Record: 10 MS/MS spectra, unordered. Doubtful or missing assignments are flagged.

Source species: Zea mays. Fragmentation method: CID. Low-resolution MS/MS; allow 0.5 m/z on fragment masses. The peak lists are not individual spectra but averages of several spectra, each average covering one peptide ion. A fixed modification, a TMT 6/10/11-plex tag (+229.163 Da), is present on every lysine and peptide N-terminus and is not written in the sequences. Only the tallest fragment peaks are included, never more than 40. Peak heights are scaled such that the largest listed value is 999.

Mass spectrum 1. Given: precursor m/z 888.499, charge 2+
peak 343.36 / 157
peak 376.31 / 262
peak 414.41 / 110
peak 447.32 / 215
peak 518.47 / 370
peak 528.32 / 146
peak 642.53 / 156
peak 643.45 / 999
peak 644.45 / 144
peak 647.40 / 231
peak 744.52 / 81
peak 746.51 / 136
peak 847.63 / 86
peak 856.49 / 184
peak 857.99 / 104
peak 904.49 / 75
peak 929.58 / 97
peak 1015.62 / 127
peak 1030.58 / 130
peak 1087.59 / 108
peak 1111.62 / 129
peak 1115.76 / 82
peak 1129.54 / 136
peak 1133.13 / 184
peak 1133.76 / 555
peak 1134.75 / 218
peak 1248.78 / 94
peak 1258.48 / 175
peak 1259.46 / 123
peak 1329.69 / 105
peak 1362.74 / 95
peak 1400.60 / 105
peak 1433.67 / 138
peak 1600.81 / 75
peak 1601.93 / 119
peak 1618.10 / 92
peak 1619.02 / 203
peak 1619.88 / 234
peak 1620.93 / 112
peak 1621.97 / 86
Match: LANDTQGTVEAAK
Confidence: 99%
Residues whose order the peaks leave open: none
Explained peaks: 343.36 = b1 | 376.31 = y1 | 414.41 = b2 | 447.32 = y2 | 518.47 = y3 | 528.32 = b3 | 643.45 = b4 | 644.45 = b4 iso1 | 647.40 = y4 | 744.52 = b5 | 746.51 = y5 | 847.63 = y6 | 904.49 = y7 | 929.58 = b7 | 1015.62 = y8-NH3 | 1030.58 = b8 | 1111.62 = b9-H2O | 1129.54 = b9 | 1133.76 = y9 | 1134.75 = y9 iso1 | 1248.78 = y10 | 1258.48 = b10 | 1259.46 = b10 iso1 | 1329.69 = b11 | 1362.74 = y11 | 1400.60 = b12 | 1433.67 = y12

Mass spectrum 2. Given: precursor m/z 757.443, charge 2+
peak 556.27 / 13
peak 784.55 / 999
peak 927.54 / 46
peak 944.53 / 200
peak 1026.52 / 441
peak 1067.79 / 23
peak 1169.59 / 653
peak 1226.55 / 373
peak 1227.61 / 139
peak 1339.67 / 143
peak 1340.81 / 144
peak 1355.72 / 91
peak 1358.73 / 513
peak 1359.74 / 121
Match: DLINVLEEAIR
Confidence: 99%
Residues whose order the peaks leave open: L2-V5, L6-E7, E8-A9
Explained peaks: 784.55 = b5 | 1026.52 = b7 | 1169.59 = y10 | 1226.55 = b9 | 1227.61 = b9 iso1 | 1339.67 = b10 | 1340.81 = b10 iso1

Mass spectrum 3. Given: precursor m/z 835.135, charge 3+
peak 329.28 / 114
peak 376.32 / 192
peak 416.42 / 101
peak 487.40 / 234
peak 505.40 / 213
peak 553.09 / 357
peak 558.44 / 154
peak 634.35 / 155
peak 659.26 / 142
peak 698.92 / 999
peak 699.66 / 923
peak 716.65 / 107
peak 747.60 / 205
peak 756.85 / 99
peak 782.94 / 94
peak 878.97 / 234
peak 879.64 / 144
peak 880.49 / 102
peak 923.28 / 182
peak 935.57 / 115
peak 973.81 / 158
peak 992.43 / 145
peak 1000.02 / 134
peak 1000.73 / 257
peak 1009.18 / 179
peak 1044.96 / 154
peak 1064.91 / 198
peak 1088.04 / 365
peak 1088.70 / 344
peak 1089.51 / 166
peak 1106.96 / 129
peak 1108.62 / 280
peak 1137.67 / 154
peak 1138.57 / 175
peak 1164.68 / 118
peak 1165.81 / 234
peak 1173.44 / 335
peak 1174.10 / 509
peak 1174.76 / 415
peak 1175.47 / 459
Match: VSAATGYIDYEKLEEK
Confidence: 99%
Residues whose order the peaks leave open: G6-I8, Y10-E11
Explained peaks: 329.28 = b1 | 376.32 = y1 | 416.42 = b2 | 487.40 = b3 | 505.40 = y2 | 553.09 = y5^2+ | 558.44 = b4 | 634.35 = y3 | 698.92 = y7^2+ | 747.60 = y4 | 756.85 = y8^2+ | 878.97 = b12^2+ | 923.28 = y11^2+ | 935.57 = b13^2+ | 973.81 = y12^2+ | 1000.02 = b14^2+ or y13-H2O^2+ | 1009.18 = y13^2+ | 1044.96 = y14^2+ | 1064.91 = b15^2+ | 1088.04 = y15^2+

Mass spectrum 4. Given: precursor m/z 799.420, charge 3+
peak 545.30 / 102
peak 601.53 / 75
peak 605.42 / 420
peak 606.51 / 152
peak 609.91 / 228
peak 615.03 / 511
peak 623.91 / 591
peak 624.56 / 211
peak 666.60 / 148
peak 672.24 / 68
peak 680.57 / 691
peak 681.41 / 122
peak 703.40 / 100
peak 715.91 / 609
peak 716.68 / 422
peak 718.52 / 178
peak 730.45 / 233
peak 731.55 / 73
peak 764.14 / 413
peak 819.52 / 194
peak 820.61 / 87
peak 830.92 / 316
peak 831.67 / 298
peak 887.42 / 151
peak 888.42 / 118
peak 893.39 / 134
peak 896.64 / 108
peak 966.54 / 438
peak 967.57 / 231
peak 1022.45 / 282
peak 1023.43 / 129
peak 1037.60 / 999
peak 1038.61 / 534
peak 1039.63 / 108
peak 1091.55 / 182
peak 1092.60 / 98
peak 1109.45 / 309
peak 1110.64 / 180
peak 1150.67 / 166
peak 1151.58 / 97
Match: DTVGQYESHIAFTLPGLYR
Confidence: 99%
Residues whose order the peaks leave open: D1-V3, G4-Q5, P15-R19
Explained peaks: 545.30 = b3 | 605.42 = y5 | 606.51 = y5 iso1 | 615.03 = b9-H2O^2+ | 623.91 = b9^2+ | 680.57 = b10^2+ | 715.91 = b11^2+ | 718.52 = y6 | 730.45 = b5 | 731.55 = b5 iso1 | 819.52 = y7 | 820.61 = y7 iso1 | 830.92 = b13-H2O^2+ | 893.39 = b6 | 896.64 = b14^2+ | 966.54 = y8 | 967.57 = y8 iso1 | 1022.45 = b7 | 1023.43 = b7 iso1 | 1037.60 = y9 | 1038.61 = y9 iso1 | 1091.55 = b8-H2O | 1092.60 = b8-H2O iso1 | 1109.45 = b8 | 1110.64 = b8 iso1 | 1150.67 = y10 | 1151.58 = y10 iso1

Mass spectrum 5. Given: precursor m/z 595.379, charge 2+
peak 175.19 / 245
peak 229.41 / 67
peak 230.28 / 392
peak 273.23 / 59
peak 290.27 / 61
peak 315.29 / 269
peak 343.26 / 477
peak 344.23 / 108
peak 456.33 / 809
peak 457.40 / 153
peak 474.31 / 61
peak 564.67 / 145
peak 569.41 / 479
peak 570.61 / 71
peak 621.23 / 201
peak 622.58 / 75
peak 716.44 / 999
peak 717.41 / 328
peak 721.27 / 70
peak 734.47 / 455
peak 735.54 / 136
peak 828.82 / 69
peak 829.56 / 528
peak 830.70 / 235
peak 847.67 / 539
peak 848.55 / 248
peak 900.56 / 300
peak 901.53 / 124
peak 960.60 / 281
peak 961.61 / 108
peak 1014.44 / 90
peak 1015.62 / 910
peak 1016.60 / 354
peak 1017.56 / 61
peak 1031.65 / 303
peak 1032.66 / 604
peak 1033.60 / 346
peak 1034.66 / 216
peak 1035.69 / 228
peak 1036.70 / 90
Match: LLLFLADR
Confidence: 99%
Residues whose order the peaks leave open: none
Explained peaks: 175.19 = y1 | 273.23 = y2-NH3 | 290.27 = y2 | 315.29 = a1 | 343.26 = b1 | 456.33 = b2 | 457.40 = b2 iso1 | 474.31 = y4 | 569.41 = b3 | 570.61 = b3 iso1 | 621.23 = y5 | 716.44 = b4 | 717.41 = b4 iso1 | 734.47 = y6 | 735.54 = y6 iso1 | 829.56 = b5 | 830.70 = b5 iso1 | 847.67 = y7 | 848.55 = y7 iso1 | 900.56 = b6 | 901.53 = b6 iso1 | 1015.62 = b7 | 1016.60 = b7 iso1

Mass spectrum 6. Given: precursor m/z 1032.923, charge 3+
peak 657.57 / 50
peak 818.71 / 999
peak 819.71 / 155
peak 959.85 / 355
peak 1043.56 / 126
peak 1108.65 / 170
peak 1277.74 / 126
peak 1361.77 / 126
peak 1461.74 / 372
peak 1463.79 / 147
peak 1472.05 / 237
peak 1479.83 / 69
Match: ALLGESNEFVGDKVAYALSQGLK
Confidence: 60%
Explained peaks: 657.57 = y4-NH3 | 818.71 = y11^2+ | 959.85 = b14^2+ | 1043.56 = b8 | 1108.65 = y8 | 1461.74 = b12

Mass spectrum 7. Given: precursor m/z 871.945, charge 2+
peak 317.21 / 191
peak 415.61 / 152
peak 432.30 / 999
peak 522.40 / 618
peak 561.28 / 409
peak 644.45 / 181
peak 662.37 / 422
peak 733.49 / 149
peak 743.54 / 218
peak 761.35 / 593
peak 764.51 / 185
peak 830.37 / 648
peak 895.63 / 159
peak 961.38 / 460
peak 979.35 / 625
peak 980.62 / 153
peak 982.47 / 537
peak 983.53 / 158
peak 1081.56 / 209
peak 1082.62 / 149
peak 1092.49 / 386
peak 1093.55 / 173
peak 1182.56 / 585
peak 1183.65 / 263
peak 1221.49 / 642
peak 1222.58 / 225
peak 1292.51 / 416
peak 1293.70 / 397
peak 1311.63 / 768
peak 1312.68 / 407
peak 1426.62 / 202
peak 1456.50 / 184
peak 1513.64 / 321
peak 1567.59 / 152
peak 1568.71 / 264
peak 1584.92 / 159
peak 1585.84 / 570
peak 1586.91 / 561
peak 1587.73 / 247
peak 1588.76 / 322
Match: SDETVSMIEAYLR
Confidence: 99%
Residues whose order the peaks leave open: Y11-L12
Explained peaks: 317.21 = b1 | 432.30 = b2 | 522.40 = y4 | 561.28 = b3 | 662.37 = b4 | 733.49 = a5 | 761.35 = b5 | 764.51 = y6 | 830.37 = b6-H2O | 895.63 = y7 | 961.38 = b7-H2O | 979.35 = b7 | 982.47 = y8 | 983.53 = y8 iso1 | 1081.56 = y9 | 1082.62 = y9 iso1 | 1092.49 = b8 | 1093.55 = b8 iso1 | 1182.56 = y10 | 1183.65 = y10 iso1 | 1221.49 = b9 | 1222.58 = b9 iso1 | 1292.51 = b10 | 1293.70 = b10 iso1 | 1311.63 = y11 | 1312.68 = y11 iso1 | 1426.62 = y12 | 1568.71 = b12

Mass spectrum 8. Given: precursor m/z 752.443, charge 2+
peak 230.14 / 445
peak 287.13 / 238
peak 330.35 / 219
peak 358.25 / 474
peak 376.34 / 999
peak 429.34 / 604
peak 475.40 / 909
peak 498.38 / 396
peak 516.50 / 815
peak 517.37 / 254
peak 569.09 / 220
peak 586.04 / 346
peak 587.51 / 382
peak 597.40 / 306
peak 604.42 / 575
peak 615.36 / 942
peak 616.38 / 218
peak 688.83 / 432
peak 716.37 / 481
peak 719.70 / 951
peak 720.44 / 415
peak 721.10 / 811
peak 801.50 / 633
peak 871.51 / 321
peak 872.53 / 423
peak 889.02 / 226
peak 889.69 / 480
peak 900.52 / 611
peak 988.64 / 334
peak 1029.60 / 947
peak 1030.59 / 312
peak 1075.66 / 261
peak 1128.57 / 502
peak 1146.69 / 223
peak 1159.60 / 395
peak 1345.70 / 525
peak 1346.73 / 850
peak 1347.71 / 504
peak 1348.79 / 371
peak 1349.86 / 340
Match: GAASVEGVEVK
Confidence: 99%
Residues whose order the peaks leave open: E6-G7
Explained peaks: 287.13 = b1 | 330.35 = a2 | 358.25 = b2 | 376.34 = y1 | 429.34 = b3 | 475.40 = y2 | 498.38 = b4-H2O | 597.40 = b5-H2O | 604.42 = y3 | 615.36 = b5 | 616.38 = b5 iso1 | 801.50 = b7 | 889.69 = y6 | 900.52 = b8 | 988.64 = y7 | 1029.60 = b9 | 1030.59 = b9 iso1 | 1075.66 = y8 | 1128.57 = b10 | 1146.69 = y9

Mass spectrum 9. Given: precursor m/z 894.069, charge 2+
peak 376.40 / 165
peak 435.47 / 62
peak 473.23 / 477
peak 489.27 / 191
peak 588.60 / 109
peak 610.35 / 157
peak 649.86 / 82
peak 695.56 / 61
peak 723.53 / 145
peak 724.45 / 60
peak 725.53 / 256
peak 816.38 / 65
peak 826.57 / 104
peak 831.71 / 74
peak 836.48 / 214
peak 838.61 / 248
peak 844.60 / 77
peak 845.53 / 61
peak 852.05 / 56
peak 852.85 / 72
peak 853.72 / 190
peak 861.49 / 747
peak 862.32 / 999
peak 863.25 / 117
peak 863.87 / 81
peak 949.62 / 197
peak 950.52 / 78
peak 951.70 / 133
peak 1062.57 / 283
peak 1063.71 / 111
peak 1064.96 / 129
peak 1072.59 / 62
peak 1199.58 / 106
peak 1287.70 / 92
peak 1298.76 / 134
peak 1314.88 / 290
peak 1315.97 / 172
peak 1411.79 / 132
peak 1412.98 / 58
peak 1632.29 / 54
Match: AGDHLLLLHVIK
Confidence: 99%
Residues whose order the peaks leave open: A1-D3
Explained peaks: 376.40 = y1 | 473.23 = b3 | 489.27 = y2 | 588.60 = y3 | 610.35 = b4 | 695.56 = a5 | 723.53 = b5 | 724.45 = b5 iso1 | 725.53 = y4 | 836.48 = b6 | 838.61 = y5 | 949.62 = b7 | 950.52 = b7 iso1 | 951.70 = y6 | 1062.57 = b8 | 1063.71 = b8 iso1 | 1064.96 = y7 | 1199.58 = b9 | 1298.76 = b10 | 1314.88 = y9 | 1315.97 = y9 iso1 | 1411.79 = b11

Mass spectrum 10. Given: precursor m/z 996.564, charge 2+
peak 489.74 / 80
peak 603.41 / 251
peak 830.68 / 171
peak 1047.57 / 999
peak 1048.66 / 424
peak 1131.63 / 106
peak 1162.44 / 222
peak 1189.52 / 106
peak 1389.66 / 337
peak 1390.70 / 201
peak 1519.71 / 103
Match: LFIGGLDWGVDDVK
Confidence: 90%
Residues whose order the peaks leave open: L1-I3, G4-L6, G9-K14
Explained peaks: 603.41 = b3 | 830.68 = b6 | 1047.57 = y7 | 1048.66 = y7 iso1 | 1131.63 = b8 | 1162.44 = y8 | 1389.66 = y11 | 1390.70 = y11 iso1